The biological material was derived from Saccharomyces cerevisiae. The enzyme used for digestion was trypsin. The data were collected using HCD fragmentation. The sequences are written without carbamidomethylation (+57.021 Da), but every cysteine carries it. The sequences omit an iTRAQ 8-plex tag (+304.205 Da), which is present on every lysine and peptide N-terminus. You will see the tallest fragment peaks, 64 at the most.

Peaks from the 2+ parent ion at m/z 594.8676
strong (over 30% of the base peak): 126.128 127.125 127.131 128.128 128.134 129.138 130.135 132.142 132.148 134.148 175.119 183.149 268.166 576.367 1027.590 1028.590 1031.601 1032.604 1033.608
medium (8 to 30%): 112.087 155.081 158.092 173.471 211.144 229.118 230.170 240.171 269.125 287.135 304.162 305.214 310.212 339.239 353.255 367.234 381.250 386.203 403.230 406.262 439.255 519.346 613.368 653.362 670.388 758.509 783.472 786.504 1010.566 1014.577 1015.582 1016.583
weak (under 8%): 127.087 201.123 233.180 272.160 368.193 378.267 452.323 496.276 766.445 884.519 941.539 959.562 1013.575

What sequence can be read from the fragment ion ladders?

Taking the precursor at m/z 594.8676 with its charge of 2+, we get a neutral mass of 1187.721 Da.

y ladder, starting at 19.018 for water plus a proton, read from the C-terminus:
y1 175.119: +156.101 = R
y2 304.162: +129.043 = E
y3 403.230: +99.068 = V
y5 613.368: +210.138 = a gap (could be L/I + P, in either order)
y6 670.388: +57.020 = G
y7 783.472: +113.084 = L/I
From the final y ion to the whole peptide (MH+): 405.26 = T with the terminal +304.21

The b series is read from the N-terminus and starts from a proton (1.007):
b1 406.262: +405.255 = T with the terminal +304.21
b2 519.346: +113.084 = L/I
b3 576.367: +57.021 = G
b5 786.504: +210.137 = a gap (could be L/I + P, in either order)
Spacing between the final b ion and MH+ minus water: 384.21 = an unresolved gap

Sequence with mass gaps: TLG(210.137 Da)VER. I and L are not distinguished.

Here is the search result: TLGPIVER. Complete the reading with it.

- PI: calculated 210.137, observed 210.137
The peptide's calculated mass is 1187.718 Da.

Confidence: 0.99
Identified fragments: 112.087: imm. R-NH3 | 158.092: y1-NH3 | 175.119: y1 | 268.166: internal LGP | 287.135: y2-NH3 | 304.162: y2 | 305.214: cleaved tag | 310.212: internal PIV | 367.234: internal GPIV | 378.267: a1 | 381.250: internal LGPI | 386.203: y3-NH3 | 403.230: y3 | 406.262: b1 | 439.255: internal PIVE | 519.346: b2 | 576.367: b3 | 613.368: y5 | 653.362: y6-NH3 | 670.388: y6 | 758.509: a5 | 766.445: y7-NH3 | 783.472: y7 | 786.504: b5